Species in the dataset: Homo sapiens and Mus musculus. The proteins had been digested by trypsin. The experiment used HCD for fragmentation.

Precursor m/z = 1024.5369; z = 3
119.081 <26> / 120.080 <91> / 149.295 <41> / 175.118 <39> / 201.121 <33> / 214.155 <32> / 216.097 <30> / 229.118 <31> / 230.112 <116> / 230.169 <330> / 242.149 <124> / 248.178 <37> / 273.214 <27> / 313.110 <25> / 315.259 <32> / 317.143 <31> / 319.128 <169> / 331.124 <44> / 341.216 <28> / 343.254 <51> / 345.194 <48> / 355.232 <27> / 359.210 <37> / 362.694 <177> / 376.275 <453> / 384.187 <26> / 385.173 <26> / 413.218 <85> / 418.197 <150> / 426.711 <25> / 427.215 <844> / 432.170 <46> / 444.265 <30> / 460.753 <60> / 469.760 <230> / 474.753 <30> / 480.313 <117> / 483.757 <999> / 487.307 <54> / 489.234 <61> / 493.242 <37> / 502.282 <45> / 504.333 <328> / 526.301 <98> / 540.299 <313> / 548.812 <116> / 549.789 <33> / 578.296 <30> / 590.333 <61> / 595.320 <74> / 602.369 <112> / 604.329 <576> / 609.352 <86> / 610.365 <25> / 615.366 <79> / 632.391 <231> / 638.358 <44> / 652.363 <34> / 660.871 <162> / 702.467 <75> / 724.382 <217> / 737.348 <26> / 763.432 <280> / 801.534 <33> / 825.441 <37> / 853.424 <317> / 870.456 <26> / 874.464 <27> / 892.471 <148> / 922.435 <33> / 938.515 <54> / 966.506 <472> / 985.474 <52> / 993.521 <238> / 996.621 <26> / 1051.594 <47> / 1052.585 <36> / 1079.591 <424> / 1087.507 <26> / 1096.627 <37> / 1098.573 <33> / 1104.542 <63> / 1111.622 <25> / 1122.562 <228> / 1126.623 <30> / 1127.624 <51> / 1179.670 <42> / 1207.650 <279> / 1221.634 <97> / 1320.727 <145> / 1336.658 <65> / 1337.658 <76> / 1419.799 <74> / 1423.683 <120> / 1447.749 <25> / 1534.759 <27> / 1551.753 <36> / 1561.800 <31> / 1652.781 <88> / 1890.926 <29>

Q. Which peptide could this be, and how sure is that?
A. (tmt)-LHEDELLQLVTQSDVETEMQQK(tmt) (99%)

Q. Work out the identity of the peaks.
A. 483.757 b6 2+; 427.215 b5 2+; 604.329 b8 2+; 966.506 b6; 376.275 y1; 1079.591 b7; 230.169 whole tag; 504.333 y2; 853.424 b5; 540.299 b7 2+; 763.432 y4; 1207.650 b8; 993.521 y6; 632.391 y3; 1122.562 y7; 724.382 b4; 362.694 b4 2+; 660.871 b9 2+; 892.471 y5; 1320.727 b9; 242.149 int LQ; 1423.683 y10; 480.313 b2; 230.112 int TQ; 1221.634 y8; 609.352 b3; 615.366 y3-NH3; 1337.658 y9 M+1; 1419.799 b10; 595.320 b8-H2O 2+; 1336.658 y9; 487.307 y2-NH3; 938.515 a6; 343.254 b1; 1051.594 a7; 432.170 int TQSD; 331.124 int QSD; 1551.753 y11; 652.363 b9-NH3 2+; 201.121 int VT; 315.259 a1; 214.155 int LQ-CO; 317.143 int TQS; 229.118 int VE; 216.097 int QS; 474.753 b6-H2O 2+; 341.216 int QLV; 874.464 y5-H2O; 355.232 int LLQ

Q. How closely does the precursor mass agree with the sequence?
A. Expected m/z 1024.5372; deviation -0.3 ppm.

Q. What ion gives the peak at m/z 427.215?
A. Ion b5 2+ is the peak at m/z 427.215: the first 5 residues (LHEDE), charge 2+.

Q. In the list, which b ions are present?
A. b1, b2, b3, b4, b5, b6, b7, b8, b9 and b10.

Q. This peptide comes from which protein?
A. Golgb1 protein (Golgb1, B2RWW2, Mus musculus), residues 240 to 261.